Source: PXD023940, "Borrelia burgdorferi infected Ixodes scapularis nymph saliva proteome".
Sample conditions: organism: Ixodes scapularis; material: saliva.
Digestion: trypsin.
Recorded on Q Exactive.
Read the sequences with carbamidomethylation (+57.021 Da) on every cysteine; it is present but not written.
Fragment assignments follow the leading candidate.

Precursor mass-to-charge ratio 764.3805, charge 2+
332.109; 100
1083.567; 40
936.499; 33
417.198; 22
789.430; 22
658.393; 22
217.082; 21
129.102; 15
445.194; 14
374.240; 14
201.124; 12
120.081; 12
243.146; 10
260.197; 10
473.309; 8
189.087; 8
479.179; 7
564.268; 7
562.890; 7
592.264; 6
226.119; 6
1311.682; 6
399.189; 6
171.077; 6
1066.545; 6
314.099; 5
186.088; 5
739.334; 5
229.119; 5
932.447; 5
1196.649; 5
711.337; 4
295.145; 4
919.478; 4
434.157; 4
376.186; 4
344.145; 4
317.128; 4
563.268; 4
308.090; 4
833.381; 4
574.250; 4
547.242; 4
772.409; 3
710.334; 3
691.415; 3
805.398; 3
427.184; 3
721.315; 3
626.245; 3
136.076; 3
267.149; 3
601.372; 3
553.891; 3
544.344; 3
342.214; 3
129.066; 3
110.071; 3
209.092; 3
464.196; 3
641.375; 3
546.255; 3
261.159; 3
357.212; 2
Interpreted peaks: [(120.081, "F immonium"), (186.088, "internal GQ"), (189.087, "a2"), (201.124, "internal DI-CO"), (217.082, "b2"), (229.119, "internal DI"), (243.146, "internal NK"), (260.197, "y2"), (261.159, "internal IF"), (267.149, "internal FF-CO"), (295.145, "internal FF"), (314.099, "b3-H2O"), (317.128, "internal MGQ"), (332.109, "b3"), (342.214, "internal VNK"), (344.145, "internal DDI"), (357.212, "y3-NH3"), (374.240, "y3"), (376.186, "internal DIF"), (417.198, "a4"), (427.184, "b4-H2O"), (445.194, "b4"), (464.196, "internal FMGQ"), (473.309, "y4"), (564.268, "a5"), (574.250, "b5-H2O"), (592.264, "b5"), (601.372, "y5"), (658.393, "y6"), (711.337, "a6"), (721.315, "b6-H2O"), (739.334, "b6"), (772.409, "y7-NH3"), (789.430, "y7"), (919.478, "y8-NH3"), (936.499, "y8"), (1066.545, "y9-NH3"), (1083.567, "y9"), (1196.649, "y10"), (1311.682, "y11")]
Proposed peptide: TDDIFFMGQVNKL (prob. 99%)
PTMs: none
Monoisotopic mass: 1526.7439 Da
Matched intensity: 81%
Cleavages seen: 10 of 12
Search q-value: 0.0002
Source protein: Putative serine proteinase inhibitor (A0A4D5RGN0)
Protein positions: 380-392
Organism: Ixodes scapularis
Observed mass: 1526.746 Da